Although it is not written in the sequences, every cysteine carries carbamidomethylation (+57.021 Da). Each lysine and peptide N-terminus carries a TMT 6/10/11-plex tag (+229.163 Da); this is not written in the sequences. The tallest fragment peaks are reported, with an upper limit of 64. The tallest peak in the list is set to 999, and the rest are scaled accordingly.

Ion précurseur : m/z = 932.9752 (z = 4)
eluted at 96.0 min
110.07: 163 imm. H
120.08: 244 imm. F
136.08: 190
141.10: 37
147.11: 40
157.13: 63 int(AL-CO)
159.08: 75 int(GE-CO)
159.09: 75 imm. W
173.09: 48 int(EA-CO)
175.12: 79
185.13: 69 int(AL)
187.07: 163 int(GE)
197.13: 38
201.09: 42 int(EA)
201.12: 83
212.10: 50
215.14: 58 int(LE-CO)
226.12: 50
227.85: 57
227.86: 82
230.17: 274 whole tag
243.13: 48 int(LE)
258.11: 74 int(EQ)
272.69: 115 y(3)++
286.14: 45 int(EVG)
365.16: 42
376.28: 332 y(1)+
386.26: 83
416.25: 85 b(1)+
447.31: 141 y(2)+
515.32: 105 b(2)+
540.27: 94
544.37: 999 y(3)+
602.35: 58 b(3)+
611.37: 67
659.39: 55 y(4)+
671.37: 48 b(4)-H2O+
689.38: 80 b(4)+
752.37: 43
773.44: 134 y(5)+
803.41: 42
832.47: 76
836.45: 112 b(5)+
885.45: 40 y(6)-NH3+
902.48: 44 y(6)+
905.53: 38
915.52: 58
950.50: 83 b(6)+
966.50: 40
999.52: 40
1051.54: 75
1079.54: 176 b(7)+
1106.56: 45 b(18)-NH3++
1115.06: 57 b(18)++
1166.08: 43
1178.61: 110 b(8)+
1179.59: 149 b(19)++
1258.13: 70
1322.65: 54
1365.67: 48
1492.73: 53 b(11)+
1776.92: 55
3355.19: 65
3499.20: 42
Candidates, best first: {"WVSSFNEVGEQLLGHTSQEVGEALENDPAK": "almost certain"}
Formula: C158[13C]8H256N40[15N]2O55
Calculated monoisotopic mass: 3727.8735 Da
Explained intensity: 71%
Backbone bonds with an ion: 17 of 29
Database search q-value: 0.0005
Species: Drosophila melanogaster

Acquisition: The analysed material came from Drosophila melanogaster. Sample details: extract: iPOND streptavidin pull-down of EdU-labelled nascent chromatin; multiplexed conditions: EdU pulse and thymidine chase replicates. Protease for the digest: trypsin. Which fragmentation method? HCD.